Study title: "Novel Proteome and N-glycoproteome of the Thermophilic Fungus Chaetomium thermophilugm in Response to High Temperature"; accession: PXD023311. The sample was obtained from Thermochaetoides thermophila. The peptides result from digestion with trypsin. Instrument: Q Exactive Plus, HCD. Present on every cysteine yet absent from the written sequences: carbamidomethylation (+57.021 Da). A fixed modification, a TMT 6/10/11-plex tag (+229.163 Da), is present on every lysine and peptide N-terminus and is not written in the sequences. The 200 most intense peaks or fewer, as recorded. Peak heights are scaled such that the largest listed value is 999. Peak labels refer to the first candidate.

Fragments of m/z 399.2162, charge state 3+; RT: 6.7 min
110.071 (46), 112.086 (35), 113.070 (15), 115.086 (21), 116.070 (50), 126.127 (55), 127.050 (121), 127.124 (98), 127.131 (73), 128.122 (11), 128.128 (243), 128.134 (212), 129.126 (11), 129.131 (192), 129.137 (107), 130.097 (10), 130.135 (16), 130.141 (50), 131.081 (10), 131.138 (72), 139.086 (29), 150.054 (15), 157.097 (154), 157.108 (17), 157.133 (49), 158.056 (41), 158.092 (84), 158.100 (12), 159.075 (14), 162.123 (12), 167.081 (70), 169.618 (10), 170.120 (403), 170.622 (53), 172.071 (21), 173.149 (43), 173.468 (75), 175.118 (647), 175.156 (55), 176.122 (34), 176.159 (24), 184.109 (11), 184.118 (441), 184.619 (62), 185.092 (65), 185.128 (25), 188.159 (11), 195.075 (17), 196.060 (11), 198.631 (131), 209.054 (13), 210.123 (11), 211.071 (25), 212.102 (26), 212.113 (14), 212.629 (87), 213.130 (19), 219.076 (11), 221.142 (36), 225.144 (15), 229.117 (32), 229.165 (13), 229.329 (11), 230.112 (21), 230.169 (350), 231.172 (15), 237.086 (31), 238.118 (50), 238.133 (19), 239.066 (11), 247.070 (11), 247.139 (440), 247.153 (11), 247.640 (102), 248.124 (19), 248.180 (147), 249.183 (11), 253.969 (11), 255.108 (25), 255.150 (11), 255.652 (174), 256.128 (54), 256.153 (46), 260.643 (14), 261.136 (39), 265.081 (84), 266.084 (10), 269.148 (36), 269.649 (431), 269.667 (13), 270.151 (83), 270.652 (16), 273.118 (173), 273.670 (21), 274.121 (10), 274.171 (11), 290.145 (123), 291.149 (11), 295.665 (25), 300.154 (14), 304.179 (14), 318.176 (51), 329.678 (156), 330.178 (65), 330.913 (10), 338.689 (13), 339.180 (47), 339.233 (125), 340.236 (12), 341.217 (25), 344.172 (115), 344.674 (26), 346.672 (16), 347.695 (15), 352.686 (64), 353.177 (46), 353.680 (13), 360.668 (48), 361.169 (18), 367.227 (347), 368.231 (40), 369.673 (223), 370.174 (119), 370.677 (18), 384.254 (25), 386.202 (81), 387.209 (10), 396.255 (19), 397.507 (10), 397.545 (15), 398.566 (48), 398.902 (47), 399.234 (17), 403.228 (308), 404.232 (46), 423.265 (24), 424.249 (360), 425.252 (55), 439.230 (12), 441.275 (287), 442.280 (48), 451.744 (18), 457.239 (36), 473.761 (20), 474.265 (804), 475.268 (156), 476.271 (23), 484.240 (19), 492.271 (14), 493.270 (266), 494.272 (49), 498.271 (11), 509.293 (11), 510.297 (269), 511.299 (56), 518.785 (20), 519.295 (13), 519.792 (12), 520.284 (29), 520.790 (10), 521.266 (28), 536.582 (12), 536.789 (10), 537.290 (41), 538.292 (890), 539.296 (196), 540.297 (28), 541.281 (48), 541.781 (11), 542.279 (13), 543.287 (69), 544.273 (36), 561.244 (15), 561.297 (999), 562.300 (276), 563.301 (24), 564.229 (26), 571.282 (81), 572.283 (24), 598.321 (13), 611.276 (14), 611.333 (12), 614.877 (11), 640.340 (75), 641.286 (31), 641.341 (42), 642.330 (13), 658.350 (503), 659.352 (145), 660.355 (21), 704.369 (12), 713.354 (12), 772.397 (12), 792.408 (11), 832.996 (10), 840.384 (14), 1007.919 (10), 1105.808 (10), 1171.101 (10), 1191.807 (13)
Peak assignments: {"110.071": "imm(H)", "112.086": "imm(R-NH3)", "126.127": "reporter ion", "127.124": "reporter ion", "127.131": "reporter ion", "128.122": "reporter ion", "128.128": "reporter ion", "128.134": "reporter ion", "129.126": "reporter ion", "129.131": "reporter ion", "129.137": "reporter ion", "130.135": "reporter ion", "130.141": "reporter ion", "131.081": "SA-CO internal", "131.138": "reporter ion", "157.097": "PS-CO internal", "157.108": "y1-H2O", "157.133": "AL-CO internal", "158.092": "y1-NH3", "159.075": "SA internal", "167.081": "PS-H2O internal", "172.071": "GN internal", "175.118": "y1", "176.122": "y1 isotope", "184.109": "NP-CO internal", "184.118": "b1^2", "184.619": "b1^2 isotope", "185.092": "PS internal", "185.128": "AL internal", "212.102": "NP internal", "212.629": "b2^2", "213.130": "b2^2 isotope", "229.117": "LD internal", "230.169": "intact tag", "231.172": "intact tag isotope", "238.118": "PSA-H2O internal", "256.128": "PSA internal", "260.643": "b3-H2O^2", "261.136": "b3-NH3^2", "269.649": "b3^2", "270.151": "b3^2 isotope", "270.652": "b3^2 2nd isotope", "273.118": "y2-NH3", "274.121": "y2-NH3 isotope", "290.145": "y2", "291.149": "y2 isotope", "300.154": "ALD internal", "318.176": "b4^2", "329.678": "y6^2", "330.178": "y6^2 isotope", "339.233": "a1", "340.236": "a1 isotope", "352.686": "b5-H2O^2", "353.177": "b5-NH3^2", "353.680": "b5-NH3^2 isotope", "367.227": "b1", "368.231": "b1 isotope", "386.202": "y3-NH3", "387.209": "y3-NH3 isotope", "396.255": "a2", "403.228": "y3", "404.232": "y3 isotope", "424.249": "b2", "425.252": "b2 isotope", "457.239": "y4-NH3", "474.265": "y4", "475.268": "y4 isotope", "476.271": "y4 2nd isotope", "484.240": "PSALD internal", "510.297": "a3", "511.299": "a3 isotope", "520.284": "b3-H2O", "521.266": "b3-NH3", "538.292": "b3", "539.296": "b3 isotope", "540.297": "b3 2nd isotope", "543.287": "y5-H2O", "544.273": "y5-NH3", "561.297": "y5", "562.300": "y5 isotope", "563.301": "y5 2nd isotope", "598.321": "prec^2", "640.340": "y6-H2O", "641.341": "y6-H2O isotope", "658.350": "y6", "659.352": "y6 isotope", "660.355": "y6 2nd isotope", "704.369": "b5-H2O", "772.397": "y7"}
Interpretation: HGNPSALDR, 0.99
PTMs: only the fixed ones
Elemental formula: C47[13C]4H83N16[15N]O16
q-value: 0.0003
Species: Chaetomium thermophilum